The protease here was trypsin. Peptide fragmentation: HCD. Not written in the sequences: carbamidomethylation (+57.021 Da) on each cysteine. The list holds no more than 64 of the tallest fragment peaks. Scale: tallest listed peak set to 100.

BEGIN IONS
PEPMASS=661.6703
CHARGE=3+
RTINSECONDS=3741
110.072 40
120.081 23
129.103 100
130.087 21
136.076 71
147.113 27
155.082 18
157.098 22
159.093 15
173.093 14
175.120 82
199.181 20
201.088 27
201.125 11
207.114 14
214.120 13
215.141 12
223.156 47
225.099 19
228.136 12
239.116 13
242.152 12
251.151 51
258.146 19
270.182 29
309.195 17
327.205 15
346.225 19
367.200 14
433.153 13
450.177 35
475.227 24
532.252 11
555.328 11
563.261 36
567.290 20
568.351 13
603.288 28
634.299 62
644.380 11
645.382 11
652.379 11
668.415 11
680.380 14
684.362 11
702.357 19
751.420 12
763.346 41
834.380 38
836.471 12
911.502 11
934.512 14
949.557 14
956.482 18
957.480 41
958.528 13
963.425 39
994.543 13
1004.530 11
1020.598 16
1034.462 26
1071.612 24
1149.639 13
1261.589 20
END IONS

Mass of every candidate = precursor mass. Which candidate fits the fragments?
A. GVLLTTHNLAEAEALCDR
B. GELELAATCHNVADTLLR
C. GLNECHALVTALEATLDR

A, that is, GVLLTTHNLAEAEALCDR.

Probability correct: 99%
Explained peaks: {"immonium H": 110.07, "a2": 129.10, "b2": 157.10, "int(AE-CO)": 173.09, "y1": 175.12, "int(AE)": 201.09, "int(LT)": 215.14, "int(NL)": 228.14, "int(TH)": 239.12, "b3": 270.18, "y3-NH3": 433.15, "y3": 450.18, "y4": 563.26, "y5": 634.30, "b14-NH3^2": 702.36, "y6": 763.35, "y7": 834.38, "b8": 836.47, "b9": 949.56, "y8": 963.43, "b10": 1020.60, "y9": 1034.46, "b11": 1149.64, "y11": 1261.59}